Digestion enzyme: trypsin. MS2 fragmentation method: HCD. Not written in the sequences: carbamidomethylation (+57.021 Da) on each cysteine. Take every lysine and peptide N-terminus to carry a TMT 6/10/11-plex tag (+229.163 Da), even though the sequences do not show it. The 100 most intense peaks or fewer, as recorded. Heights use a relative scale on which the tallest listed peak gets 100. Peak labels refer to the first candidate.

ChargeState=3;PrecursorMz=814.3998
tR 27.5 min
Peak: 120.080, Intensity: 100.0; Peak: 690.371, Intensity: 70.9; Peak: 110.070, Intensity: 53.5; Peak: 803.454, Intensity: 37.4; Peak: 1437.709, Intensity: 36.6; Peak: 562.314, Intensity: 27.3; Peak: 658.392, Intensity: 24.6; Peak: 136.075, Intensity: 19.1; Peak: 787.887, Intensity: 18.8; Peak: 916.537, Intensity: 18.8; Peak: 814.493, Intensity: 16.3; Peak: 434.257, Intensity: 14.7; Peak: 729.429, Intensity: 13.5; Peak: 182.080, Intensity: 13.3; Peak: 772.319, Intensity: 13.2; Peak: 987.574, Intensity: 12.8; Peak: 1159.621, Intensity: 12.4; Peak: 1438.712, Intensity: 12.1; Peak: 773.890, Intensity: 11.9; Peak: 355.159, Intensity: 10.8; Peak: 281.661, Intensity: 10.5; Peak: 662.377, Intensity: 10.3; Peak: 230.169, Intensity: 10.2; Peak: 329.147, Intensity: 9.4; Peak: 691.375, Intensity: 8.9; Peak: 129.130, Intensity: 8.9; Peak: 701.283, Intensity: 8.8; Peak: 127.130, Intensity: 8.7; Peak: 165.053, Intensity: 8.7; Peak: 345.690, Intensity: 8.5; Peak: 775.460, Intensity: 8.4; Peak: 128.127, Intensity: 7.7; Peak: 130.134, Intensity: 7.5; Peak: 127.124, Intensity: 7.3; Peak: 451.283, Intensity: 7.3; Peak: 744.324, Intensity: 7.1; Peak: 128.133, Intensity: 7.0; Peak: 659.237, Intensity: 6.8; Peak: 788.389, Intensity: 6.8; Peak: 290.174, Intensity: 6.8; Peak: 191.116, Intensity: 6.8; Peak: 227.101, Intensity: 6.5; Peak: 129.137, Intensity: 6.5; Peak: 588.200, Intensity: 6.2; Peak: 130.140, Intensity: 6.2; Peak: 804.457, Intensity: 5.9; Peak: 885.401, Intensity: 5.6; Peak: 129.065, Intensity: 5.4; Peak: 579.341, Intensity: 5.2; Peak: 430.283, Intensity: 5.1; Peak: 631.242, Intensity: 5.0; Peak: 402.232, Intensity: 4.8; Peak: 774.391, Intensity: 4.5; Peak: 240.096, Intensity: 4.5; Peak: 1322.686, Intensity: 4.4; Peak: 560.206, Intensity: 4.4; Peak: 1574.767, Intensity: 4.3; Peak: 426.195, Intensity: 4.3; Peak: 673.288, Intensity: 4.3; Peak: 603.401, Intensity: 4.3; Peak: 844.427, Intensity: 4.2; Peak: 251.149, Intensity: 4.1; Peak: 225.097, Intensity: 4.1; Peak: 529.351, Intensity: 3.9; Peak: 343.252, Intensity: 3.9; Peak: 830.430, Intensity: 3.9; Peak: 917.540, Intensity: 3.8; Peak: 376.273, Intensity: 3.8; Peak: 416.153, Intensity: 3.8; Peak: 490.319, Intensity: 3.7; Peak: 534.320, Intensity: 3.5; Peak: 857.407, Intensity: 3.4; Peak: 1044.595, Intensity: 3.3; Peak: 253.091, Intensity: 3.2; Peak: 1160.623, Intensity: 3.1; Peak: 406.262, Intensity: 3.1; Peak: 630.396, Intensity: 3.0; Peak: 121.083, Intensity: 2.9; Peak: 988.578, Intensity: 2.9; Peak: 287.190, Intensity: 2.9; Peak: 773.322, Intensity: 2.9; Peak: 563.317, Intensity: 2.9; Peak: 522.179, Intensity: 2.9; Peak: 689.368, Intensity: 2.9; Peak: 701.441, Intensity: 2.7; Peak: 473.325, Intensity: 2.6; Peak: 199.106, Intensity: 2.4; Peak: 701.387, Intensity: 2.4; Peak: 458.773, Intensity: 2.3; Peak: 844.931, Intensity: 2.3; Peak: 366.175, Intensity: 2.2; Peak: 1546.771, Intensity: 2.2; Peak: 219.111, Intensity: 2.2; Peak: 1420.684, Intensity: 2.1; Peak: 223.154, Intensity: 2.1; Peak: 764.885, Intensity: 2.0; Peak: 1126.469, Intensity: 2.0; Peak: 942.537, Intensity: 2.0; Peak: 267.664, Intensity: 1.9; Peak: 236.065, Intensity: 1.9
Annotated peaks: H immonium = 110.070 | F immonium = 120.080 | F immonium M+1 = 121.083 | reporter = 127.124 | reporter = 127.130 | reporter = 128.127 | reporter = 128.133 | internal AG = 129.065 | reporter = 129.130 | reporter = 129.137 | reporter = 130.134 | reporter = 130.140 | Y immonium = 136.075 | y1 = 182.080 | internal AF-28 = 191.116 | internal PE-28 = 199.106 | internal AF = 219.111 | internal HL-28 = 223.154 | internal DH-28 = 225.097 | internal PE = 227.101 | whole tag = 230.169 | internal HL = 251.149 | internal DH = 253.091 | b1 = 287.190 | y2 = 329.147 | internal PEQ = 355.159 | internal DHL = 366.175 | a2 = 406.262 | internal YDH = 416.153 | internal PEQA = 426.195 | b2 = 434.257 | a3 = 534.320 | b3 = 562.314 | b3 M+1 = 563.317 | a4 = 662.377 | b4 = 690.371 | b4 M+1 = 691.375 | a5 = 775.460 | b12^2 = 787.887 | b12^2 M+1 = 788.389 | b5 = 803.454 | b5 M+1 = 804.457 | b13^2 = 844.427 | b13^2 M+1 = 844.931 | b6 = 916.537 | b6 M+1 = 917.540 | b7 = 987.574 | b7 M+1 = 988.578 | b8 = 1044.595 | b9 = 1159.621 | b9 M+1 = 1160.623 | b10 = 1322.686 | b11-17 = 1420.684 | b11 = 1437.709 | b11 M+1 = 1438.712 | a12 = 1546.771 | b12 = 1574.767
Peptide candidates:
1) GFQQILAGDYDHLPEQAFY [99%]
Mass error: -5.2 ppm
Order not shown by the fragments: P14-A17